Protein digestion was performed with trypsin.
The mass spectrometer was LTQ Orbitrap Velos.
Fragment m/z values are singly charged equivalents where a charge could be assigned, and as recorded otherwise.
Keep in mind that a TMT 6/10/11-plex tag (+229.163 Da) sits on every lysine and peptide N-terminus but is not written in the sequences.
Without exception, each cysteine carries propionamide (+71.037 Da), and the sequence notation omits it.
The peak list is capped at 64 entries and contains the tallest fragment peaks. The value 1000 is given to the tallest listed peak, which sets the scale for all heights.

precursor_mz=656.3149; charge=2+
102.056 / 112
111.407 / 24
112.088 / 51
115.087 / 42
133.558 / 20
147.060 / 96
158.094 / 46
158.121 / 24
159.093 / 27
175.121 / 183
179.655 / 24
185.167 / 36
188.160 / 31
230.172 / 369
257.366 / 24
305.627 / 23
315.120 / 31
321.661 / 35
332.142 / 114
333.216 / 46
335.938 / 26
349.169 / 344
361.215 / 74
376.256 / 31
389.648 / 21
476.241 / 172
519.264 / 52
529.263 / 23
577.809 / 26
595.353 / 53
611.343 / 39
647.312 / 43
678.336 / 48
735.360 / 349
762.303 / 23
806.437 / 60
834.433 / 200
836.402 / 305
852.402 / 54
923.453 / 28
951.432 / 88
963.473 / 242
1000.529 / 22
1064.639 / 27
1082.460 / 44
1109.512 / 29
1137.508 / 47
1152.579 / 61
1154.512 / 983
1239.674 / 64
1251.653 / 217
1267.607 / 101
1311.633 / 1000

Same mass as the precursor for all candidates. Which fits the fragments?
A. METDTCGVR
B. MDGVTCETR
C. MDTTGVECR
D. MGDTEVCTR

C, MDTTGVECR.

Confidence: high, 99%
Peaks accounted for: 175.121 is y1 | 349.169 is y2 | 836.402 is y7 | 951.432 is y8 | 361.215 is b1 | 476.241 is b2 | 678.336 is b4 | 735.360 is b5 | 834.433 is b6 | 963.473 is b7 | 1137.508 is b8 | 158.094 is y1-NH3 | 332.142 is y2-NH3 | 333.216 is a1 | 806.437 is a6 | 647.312 is prec-H2O++ | 1311.633 is prec | 102.056 is imm(E) | 112.088 is imm(R-NH3) | 230.172 is tag ion